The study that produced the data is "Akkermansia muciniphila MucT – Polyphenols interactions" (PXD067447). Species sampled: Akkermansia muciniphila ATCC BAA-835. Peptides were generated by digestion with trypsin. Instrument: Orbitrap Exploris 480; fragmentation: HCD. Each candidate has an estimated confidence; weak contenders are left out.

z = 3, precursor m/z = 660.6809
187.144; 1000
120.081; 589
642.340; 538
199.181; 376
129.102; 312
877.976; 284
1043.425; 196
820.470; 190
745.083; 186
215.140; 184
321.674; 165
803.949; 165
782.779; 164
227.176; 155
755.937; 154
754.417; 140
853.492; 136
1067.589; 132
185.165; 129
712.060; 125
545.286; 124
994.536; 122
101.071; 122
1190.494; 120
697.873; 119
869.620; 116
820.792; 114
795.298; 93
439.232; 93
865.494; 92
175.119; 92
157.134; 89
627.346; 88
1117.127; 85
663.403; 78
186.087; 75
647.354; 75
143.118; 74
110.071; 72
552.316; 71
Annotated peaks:
175.12,y1 +R
545.29,y4 +PVC[+71.0371]
642.34,y5 +P
321.67,y5²⁺
157.13,a2
Assignment: ALGLDLVEVAGNADPPVC[+71.0371]R, 0.40 / another sequence or form, 0.60
Precursor neutral mass: 1979.021 Da